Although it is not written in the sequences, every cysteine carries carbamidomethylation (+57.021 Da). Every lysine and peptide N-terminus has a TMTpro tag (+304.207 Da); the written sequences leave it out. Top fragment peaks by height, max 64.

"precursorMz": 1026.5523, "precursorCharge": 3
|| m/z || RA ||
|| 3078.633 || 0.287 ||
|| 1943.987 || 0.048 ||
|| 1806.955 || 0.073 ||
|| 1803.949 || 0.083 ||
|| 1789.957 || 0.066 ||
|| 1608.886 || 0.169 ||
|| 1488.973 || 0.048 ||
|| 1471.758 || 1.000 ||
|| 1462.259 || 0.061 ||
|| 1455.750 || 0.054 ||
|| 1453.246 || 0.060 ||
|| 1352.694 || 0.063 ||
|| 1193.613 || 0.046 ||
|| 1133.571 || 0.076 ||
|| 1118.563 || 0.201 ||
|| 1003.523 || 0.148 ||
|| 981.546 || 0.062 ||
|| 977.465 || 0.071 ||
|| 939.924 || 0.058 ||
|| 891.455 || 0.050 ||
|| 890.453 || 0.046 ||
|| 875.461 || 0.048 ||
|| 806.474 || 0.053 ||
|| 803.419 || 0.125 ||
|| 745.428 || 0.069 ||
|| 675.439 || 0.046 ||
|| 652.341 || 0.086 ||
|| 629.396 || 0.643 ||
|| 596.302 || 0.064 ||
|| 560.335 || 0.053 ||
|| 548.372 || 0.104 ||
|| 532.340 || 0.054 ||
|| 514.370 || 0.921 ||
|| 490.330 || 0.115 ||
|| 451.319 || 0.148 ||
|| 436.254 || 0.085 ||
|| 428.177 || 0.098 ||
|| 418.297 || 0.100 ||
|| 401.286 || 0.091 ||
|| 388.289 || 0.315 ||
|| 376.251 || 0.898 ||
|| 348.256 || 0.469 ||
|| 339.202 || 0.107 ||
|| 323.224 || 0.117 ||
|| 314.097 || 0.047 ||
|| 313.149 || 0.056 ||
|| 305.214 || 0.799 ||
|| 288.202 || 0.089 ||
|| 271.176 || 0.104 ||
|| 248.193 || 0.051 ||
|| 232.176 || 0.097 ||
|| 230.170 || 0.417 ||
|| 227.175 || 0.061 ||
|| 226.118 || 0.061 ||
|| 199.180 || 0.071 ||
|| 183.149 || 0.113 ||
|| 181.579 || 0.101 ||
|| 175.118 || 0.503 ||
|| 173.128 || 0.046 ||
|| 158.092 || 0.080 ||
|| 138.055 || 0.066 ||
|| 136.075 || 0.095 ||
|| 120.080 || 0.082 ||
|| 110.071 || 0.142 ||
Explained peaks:
ion	m/z
y1 +R	175.118
y2 +L	288.202
y3 +L	401.286
y4 +L	514.370
y5 +D	629.396
y7 +MD	875.461
b1 +A	376.251
b3 +PS	560.335
b5 +QD	803.419
b6 +S	890.453
b8 +LD	1118.563
y1-NH3	158.092
y2-NH3	271.176
a1	348.256
a3	532.340
internal-LL-CO	199.180
internal-LL	227.175
internal-PSQ	313.149
internal-PLQ	339.202
internal-PSQD	428.177
internal-GK	490.330
internal-PLQEQ	596.302
intact tag	305.214
b6 iso1	891.455
Candidate: APSQDSLDGKPLQEQMDDLLLR
Estimated probability: 0.99
Modifications: only the fixed ones | Molecular formula: C120[13C]14H223N31[15N]4O44S | Calculated mass: 3076.6360 Da | Precursor mass error: -0.3 ppm | Intensity explained: 54% | Bond coverage: 11 of 21 | Protein: Eukaryotic translation initiation factor 2D (Eif2d, Q61211) | Position in protein: 236-257 | Precursor neutral mass: 3076.635 Da | Residues whose order the peaks leave open: P2-S3, Q4-D5, L7-D8, G9-Q15, M16-D17

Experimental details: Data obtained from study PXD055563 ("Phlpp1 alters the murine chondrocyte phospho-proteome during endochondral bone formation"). This one is from Mus musculus. Conditions of this sample: material: chondrocytes; extract: total protein (unenriched); fraction: 10. The protein sample was treated with trypsin for digestion. The experiment used Orbitrap Fusion Lumos as its mass spectrometer.